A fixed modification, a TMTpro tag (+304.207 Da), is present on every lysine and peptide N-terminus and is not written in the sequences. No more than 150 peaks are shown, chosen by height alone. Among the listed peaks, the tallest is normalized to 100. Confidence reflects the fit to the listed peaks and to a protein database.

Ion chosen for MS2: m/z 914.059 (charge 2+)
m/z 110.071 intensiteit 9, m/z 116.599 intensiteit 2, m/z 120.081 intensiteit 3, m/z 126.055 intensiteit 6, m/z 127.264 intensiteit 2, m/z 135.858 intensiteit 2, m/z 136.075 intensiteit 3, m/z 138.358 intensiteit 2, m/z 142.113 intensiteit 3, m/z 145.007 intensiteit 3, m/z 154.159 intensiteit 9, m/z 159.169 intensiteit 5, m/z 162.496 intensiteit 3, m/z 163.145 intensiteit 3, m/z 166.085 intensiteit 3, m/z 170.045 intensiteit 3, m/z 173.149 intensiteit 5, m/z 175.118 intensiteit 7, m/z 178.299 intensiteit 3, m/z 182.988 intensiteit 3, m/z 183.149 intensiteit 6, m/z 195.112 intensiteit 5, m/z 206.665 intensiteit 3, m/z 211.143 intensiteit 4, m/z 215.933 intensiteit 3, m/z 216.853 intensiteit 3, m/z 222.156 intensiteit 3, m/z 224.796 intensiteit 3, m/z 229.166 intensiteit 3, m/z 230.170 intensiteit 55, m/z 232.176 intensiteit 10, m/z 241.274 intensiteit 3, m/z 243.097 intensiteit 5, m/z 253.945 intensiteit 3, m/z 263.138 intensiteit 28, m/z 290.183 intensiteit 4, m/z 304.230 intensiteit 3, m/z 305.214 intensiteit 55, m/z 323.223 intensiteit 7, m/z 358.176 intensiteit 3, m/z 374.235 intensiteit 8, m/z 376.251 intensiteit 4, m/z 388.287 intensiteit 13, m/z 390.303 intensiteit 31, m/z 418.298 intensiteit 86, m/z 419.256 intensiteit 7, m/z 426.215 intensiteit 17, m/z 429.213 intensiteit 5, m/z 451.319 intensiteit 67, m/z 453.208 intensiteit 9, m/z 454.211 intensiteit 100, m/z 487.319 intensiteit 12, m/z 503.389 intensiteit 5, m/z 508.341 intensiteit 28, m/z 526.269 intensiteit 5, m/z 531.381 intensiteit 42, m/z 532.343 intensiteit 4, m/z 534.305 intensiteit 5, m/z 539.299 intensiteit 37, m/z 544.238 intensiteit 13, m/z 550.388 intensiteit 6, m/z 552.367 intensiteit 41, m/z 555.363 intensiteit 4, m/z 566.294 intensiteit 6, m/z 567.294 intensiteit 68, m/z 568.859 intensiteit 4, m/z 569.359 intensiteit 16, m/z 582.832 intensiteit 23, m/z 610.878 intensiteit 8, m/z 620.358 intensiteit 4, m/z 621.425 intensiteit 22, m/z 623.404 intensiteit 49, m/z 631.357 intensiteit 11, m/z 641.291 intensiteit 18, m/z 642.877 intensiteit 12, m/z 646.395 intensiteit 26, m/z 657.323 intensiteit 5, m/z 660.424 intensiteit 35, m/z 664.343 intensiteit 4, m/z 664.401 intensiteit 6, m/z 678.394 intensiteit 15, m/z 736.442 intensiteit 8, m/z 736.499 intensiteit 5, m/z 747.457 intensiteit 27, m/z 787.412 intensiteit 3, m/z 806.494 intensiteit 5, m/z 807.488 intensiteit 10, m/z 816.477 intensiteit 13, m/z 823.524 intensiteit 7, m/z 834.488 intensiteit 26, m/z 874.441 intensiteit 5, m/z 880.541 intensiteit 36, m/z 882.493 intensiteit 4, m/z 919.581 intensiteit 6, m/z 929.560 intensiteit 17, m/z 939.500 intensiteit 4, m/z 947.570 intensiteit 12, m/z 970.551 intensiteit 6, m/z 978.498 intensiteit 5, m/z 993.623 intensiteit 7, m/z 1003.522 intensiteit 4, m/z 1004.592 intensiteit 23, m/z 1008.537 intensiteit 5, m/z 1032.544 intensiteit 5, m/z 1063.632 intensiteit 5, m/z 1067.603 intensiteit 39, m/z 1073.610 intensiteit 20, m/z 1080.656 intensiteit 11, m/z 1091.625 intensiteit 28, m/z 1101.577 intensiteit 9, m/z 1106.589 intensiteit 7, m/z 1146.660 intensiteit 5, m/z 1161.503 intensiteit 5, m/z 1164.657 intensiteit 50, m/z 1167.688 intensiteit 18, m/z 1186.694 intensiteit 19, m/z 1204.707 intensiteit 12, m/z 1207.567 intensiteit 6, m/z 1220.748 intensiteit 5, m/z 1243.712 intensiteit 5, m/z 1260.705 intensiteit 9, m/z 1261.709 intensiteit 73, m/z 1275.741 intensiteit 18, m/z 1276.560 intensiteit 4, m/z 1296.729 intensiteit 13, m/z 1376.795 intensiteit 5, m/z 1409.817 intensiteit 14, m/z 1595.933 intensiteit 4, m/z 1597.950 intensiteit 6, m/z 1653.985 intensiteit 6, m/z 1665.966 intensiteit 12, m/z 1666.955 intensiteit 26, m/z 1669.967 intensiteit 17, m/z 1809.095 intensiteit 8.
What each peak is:
451.319: y1 +K
552.367: y2 +T
623.404: y3 +A
823.524: y5 +SI
880.541: y6 +G
993.623: y7 +L
1080.656: y8 +S
1167.688: y9 +S
1296.729: y10 +E
1409.817: y11 +I
418.298: b1 +L
531.381: b2 +I
660.424: b3 +E
747.457: b4 +S
834.488: b5 +S
947.570: b6 +L
1004.592: b7 +G
1091.625: b8 +S
1204.707: b9 +I
1275.741: b10 +A
1376.795: b11 +T
806.494: y5-NH3
1063.632: y8-NH3
816.477: b5-H2O
929.560: b6-H2O
1073.610: b8-H2O
1186.694: b9-H2O
390.303: a1
503.389: a2
919.581: a6
305.214: intact tag
ID: LIESSLGSIATK - near certain, 99%
Modifications: only the fixed ones; Elemental formula: C69[13C]14H145N15[15N]4O25; Share of listed intensity explained: 40%; Cleavages seen: 11 of 11; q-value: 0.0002; Protein: Phosphatidylinositol 4-phosphate 3-kinase C2 domain-containing subunit alpha (Pik3c2a, Q61194); Protein positions: 1374-1385; Observed mass: 1826.103 Da; Order not shown by the fragments: none

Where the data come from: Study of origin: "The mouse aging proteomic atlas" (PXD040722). Organism of origin: Mus musculus. Sample details: strain: C57BL/6J; genotype: wild type; mixed in run: ages 6, 15, 24 and 30 months. Digestion protease: trypsin. Note that the instrument was Orbitrap Fusion Lumos.